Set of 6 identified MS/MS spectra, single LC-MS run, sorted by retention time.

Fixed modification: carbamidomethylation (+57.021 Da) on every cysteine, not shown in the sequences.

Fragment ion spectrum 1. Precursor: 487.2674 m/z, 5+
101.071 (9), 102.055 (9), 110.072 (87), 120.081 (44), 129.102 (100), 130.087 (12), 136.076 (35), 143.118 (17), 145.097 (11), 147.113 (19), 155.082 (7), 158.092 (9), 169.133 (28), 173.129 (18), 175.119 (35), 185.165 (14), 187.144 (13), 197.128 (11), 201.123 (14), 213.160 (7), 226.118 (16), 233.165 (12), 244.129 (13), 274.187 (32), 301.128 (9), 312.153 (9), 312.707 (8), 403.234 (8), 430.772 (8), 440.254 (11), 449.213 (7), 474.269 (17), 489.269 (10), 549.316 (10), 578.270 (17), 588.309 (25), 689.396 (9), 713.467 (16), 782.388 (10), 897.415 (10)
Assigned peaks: y1 +R 175.12, y2 +V 274.19, y3 +E 403.23, y4 +A 474.27, y5 +N 588.31, y7 +GH 782.39, y8 +N[Deamidated] 897.42, y8++ 449.21, b2 +PV 197.13, b3 +D 312.15, b4 +K 440.25, y1-NH3 158.09, a2 169.13, internal IV-CO 185.17, internal IV 213.16, internal DK 244.13, internal YH 301.13, Imm-Q 101.07, Imm-E 102.06, Imm-H 110.07, Imm-Y 136.08
Best hit: PVDKIVLQKYHTIN[Deamidated]GHNAEVR, 99%
Chemical formula: C108H174N32O32
Calculated monoisotopic mass: 2431.2972 Da
Bond coverage: 10 of 20
Protein: Heterogeneous nuclear ribonucleoproteins A2/B1 (HNRNPA2B1, P22626)
Protein positions: 165-185
Order taken from the database: P1-V2, I5-I13, G15-H16

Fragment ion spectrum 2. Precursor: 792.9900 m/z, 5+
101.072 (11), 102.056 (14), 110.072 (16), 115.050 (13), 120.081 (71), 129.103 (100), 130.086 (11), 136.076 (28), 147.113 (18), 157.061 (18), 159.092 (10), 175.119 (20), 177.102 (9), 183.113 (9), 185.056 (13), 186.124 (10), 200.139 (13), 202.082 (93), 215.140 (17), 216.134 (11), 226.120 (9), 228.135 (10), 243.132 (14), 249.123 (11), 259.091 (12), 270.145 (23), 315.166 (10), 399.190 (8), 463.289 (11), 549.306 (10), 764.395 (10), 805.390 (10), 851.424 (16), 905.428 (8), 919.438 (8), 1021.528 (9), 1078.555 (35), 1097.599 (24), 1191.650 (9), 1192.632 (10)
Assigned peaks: y1 +K 147.11, y4 +TSK 463.29, y6 +WD 764.40, y7 +S 851.42, y9 +GL 1021.53, y10 +G 1078.56, b2 +SN 202.08, b3 +I 315.17, y1-H2O 129.10, y1-NH3 130.09, b2-NH3 185.06, internal GG 115.05, internal GK 186.12, internal NI-CO 200.14, internal IE-CO 215.14, internal SK 216.13, internal NI 228.14, internal IE 243.13, internal EE 259.09, Imm-Q 101.07, Imm-E 102.06, Imm-F 120.08, Imm-W 159.09
Best hit: SNIEEFAEGSKINASKNQQDDGKMFIGGLSWDTSKK as its M+1 isotope, 85%; or another sequence or form, 15%
Chemical formula: C170H267N47O60S
Calculated monoisotopic mass: 3958.9007 Da
Bond coverage: 8 of 35
Protein: Heterogeneous nuclear ribonucleoprotein D-like (HNRNPDL, O14979)
Protein positions: 127-162
Order taken from the database: S1-N2, E4-I26, G28-L29, W31-D32, T33-K35

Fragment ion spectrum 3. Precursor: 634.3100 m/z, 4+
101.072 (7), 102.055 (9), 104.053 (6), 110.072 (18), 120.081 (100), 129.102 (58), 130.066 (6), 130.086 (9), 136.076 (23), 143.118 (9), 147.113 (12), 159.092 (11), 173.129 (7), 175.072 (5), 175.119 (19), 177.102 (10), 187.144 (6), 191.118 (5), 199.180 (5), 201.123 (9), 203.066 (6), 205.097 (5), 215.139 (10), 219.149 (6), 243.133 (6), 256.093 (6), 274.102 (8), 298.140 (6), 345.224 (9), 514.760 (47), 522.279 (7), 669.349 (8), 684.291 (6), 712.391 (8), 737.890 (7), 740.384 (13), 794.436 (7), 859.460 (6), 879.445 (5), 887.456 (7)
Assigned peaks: y1 +R 175.12, y3 +AV 345.22, y9++ 514.76, b5 522.28, b6 +F 669.35, b7 +A 740.38, b8 +F 887.46, a7 712.39, a8 859.46, internal GF-CO 177.10, internal GF 205.10, internal PRDAED 684.29, Imm-E 102.06, Imm-F 120.08
Best hit: RNPPGFAFVEFEDPRDAEDAVR, 90%
Chemical formula: C112H164N32O36
Calculated monoisotopic mass: 2533.1986 Da
Bond coverage: 7 of 21
Protein: Serine/arginine-rich splicing factor 7 (SRSF7, Q16629)
Protein positions: 44-65
Order taken from the database: R1-G5, V9-D13, P14-D19, A20-V21

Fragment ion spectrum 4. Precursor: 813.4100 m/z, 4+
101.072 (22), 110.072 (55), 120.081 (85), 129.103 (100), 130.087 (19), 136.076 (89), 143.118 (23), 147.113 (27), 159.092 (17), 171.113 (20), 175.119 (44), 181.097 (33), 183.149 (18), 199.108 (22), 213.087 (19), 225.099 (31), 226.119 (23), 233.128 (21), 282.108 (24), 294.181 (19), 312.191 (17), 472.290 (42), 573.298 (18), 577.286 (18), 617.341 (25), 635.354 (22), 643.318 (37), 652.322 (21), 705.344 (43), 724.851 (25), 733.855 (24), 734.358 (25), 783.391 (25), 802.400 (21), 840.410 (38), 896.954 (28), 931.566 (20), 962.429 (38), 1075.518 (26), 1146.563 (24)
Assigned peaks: y1 +R 175.12, y4 +SPL 472.29, y8 962.43, y9 +L 1075.52, y10 +A 1146.56, b5 577.29, b6 +Q 705.34, b7 +P 802.40, b10++ +LTE 573.30, b12++ +AS 652.32, b13++ +Y 733.86, b14++ +V 783.39, b15++ +N 840.41, b16++ +L 896.95, b12-H2O++ 643.32, b13-H2O++ 724.85, internal PT-CO 171.11, internal PT-H2O 181.10, internal PT 199.11, internal QP 226.12, internal PLT-H2O 294.18, internal PLT 312.19, Imm-Q 101.07, Imm-H 110.07, Imm-Y 136.08, b13++ M+1 734.36
Best hit: PRADHQPLTEASYVNLPTIALCNTDSPLR as its M+1 isotope, 85%; or another sequence or form, 15%
Chemical formula: C140H225N41O46S
Calculated monoisotopic mass: 3248.6248 Da
Bond coverage: 14 of 28
Order taken from the database: P1-H5, L8-E10, A11-S12, P17-I19, C22-D25, S26-L28

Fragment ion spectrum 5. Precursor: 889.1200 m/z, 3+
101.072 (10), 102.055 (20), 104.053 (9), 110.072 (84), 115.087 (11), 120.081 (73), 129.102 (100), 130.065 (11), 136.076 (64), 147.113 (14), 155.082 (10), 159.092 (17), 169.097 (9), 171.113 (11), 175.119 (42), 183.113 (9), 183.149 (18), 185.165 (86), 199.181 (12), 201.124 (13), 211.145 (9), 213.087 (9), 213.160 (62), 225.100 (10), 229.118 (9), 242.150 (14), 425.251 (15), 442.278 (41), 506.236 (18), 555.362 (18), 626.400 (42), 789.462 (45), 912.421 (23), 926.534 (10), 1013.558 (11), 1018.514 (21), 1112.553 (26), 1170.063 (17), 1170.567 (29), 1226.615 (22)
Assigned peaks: y1 +R 175.12, y4 +PLG 442.28, y5 +L 555.36, y6 +A 626.40, y7 +Y 789.46, y9 +SH 1013.56, y16++ 1018.51, y18++ +ST 1112.55, y19++ +D 1170.06, y20++ +I 1226.62, b2 +VL 213.16, y4-NH3 425.25, a2 185.17, internal LG 171.11, internal LP-CO 183.15, internal ID-CO 201.12, internal LP 211.15, internal SH 225.10, internal ID 229.12, Imm-Q 101.07, Imm-E 102.06, Imm-H 110.07, Imm-Y 136.08, Imm-W 159.09, y19++ M+1 1170.57
Best hit: VLIDSTPYRQWYESHYALPLGR as its M+1 isotope, 90%
Chemical formula: C124H182N32O34
Calculated monoisotopic mass: 2663.3496 Da
Bond coverage: 10 of 21
Protein: Small ribosomal subunit protein eS8 (RPS8, P62241)
Protein positions: 102-123
Order taken from the database: V1-L2, S5-T6, P7-E13, S14-H15, P19-G21

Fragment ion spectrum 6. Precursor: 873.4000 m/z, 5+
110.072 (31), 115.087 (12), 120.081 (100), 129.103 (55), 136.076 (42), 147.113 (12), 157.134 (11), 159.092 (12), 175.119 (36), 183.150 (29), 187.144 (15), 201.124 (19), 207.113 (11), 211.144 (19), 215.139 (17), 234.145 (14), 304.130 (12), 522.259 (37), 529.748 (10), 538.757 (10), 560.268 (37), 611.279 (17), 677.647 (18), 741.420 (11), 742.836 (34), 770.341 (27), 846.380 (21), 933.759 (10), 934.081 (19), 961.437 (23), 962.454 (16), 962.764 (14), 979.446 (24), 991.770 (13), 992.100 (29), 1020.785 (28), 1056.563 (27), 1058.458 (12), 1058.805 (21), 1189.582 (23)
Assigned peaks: y1 +R 175.12, y8++ 522.26, y11++ +YYD 742.84, y15+++ 677.65, y17+++ +YD 770.34, y19+++ +LD 846.38, y21+++ +FD 933.76, y22+++ +S 962.76, y23+++ +S 991.77, y24+++ +S 1020.79, y25+++ +L 1058.46, b6 611.28, b10 979.45, b11++ +P 538.76, b12 +L 1189.58, b10-H2O 961.44, b11-H2O++ 529.75, internal PL-CO 183.15, internal VT 201.12, internal PL 211.14, Imm-H 110.07, Imm-F 120.08, Imm-Y 136.08, y23+++ M+1 992.10
Best hit: GSVTEHPSPSPLLSSSFDLDYDFQRDYYDRMYSYPAR as its M+1 isotope, 85%; or another sequence or form, 15%
Chemical formula: C195H277N49O64S
Calculated monoisotopic mass: 4360.9648 Da
Bond coverage: 14 of 36
Protein: Heterogeneous nuclear ribonucleoproteins C1/C2 (HNRNPC, P07910)
Protein positions: 106-142
Order taken from the database: G1-H6, P7-S10, F17-D18, L19-D20, Y21-D22, F23-D26, Y27-D29, R30-A36

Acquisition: Sample species: Homo sapiens. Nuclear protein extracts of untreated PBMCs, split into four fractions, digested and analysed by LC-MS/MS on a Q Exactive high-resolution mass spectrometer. Sample conditions: material: peripheral blood mononuclear cells; treatment: untreated control; extract: nuclear proteins; method: Q Exactive LC-MS/MS. Tandem mass spectra were obtained by HCD.